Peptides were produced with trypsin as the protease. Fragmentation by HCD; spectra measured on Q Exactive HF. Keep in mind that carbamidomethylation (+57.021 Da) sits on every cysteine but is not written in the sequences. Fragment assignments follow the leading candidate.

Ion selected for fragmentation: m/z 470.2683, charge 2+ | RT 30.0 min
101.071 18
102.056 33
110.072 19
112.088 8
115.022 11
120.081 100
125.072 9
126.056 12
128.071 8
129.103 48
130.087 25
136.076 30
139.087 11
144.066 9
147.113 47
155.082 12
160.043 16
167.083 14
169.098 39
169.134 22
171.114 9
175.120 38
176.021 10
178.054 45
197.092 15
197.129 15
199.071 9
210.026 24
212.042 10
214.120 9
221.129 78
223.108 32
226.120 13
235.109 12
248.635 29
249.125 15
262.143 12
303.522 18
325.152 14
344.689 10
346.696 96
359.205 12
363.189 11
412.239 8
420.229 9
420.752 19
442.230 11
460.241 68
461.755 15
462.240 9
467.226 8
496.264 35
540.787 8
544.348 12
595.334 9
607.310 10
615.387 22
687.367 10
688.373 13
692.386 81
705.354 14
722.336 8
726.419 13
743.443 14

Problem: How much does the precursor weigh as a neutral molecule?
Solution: 938.522 Da, found by subtracting 1.00728 from the m/z and multiplying the difference by 2.

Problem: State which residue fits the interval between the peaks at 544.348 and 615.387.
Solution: Between the peaks lies a gap of 71.039, matching alanine (A), for which the residue mass is 71.037.

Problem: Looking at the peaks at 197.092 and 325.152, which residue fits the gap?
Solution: Observed 128.060, residue mass 128.059, matched to glutamine (Q).

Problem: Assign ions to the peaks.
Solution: 147.11 (y1 +K), 544.35 (y5), 615.39 (y6 +A), 743.44 (y7 +Q), 420.75 (y8(2+) +P), 197.09 (b2 +(+42.01)-GP), 325.15 (b3 +Q), 467.23 (b5 +AA), 129.10 (y1-H2O), 130.09 (y1-NH3), 726.42 (y7-NH3), 412.24 (y8-NH3(2+)), 169.10 (a2), 461.76 (p-NH3(2+)), 101.07 (immonium Q)

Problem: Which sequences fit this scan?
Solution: (+42.01)-GPQAANVIK
Confidence in the match: strong
Lower-ranked matches: -

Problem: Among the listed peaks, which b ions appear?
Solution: b2, b3 and b5.

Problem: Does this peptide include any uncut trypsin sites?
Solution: Count: 0.

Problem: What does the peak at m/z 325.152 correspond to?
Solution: The ion b3 gives the peak at m/z 325.152; it corresponds to the first 3 residues (GPQ), charge 1+.